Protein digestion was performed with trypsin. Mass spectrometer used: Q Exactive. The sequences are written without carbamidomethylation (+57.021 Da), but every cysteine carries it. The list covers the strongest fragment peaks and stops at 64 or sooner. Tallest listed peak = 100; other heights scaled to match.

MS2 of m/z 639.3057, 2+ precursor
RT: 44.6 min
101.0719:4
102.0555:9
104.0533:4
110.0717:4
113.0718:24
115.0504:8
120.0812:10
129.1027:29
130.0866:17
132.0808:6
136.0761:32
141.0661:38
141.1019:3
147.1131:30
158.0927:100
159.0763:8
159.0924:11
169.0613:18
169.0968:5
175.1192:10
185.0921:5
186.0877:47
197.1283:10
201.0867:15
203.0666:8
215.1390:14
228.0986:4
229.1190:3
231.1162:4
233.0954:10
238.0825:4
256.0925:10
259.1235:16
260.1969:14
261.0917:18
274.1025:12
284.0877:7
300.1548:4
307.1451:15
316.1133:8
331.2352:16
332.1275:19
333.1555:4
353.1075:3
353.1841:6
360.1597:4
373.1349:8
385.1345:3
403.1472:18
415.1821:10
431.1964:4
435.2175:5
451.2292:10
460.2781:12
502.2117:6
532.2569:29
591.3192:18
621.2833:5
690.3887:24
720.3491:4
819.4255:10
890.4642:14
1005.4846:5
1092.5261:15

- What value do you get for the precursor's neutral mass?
  Using (m/z − 1.00728) × 2, the mass is 1276.597 Da.

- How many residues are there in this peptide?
  12 residues in total.

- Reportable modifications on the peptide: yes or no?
  Negative.

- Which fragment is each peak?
  y(1) +K (147.1131), y(2) +L (260.1969), y(3) +A (331.2352), y(4) +E (460.2781), y(5) +M (591.3192), y(6) +V (690.3887), y(7) +E (819.4255), y(8) +A (890.4642), y(9) +D (1005.4846), y(10) +S (1092.5261), b(2) +NA (186.0877), y(1)-H2O (129.1027), y(1)-NH3 (130.0866), b(2)-NH3 (169.0613), b(3)-NH3 (256.0925), a(2) (158.0927), internal-AS-H2O (141.0661), internal-AS (159.0763), internal-AE (201.0867), internal-SD (203.0666), internal-EV (229.1190), internal-VM (231.1162), internal-ME-CO (233.0954), internal-ME (261.0917), internal-ASD (274.1025), internal-AEV (300.1548), internal-DAE (316.1133), internal-MEA (332.1275), internal-EVM (360.1597), internal-SDAE (403.1472), internal-DAEV (415.1821), internal-AEVM (431.1964), imm. E (102.0555), imm. M (104.0533)

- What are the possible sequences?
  {"NASDAEVMEALK": "very high"}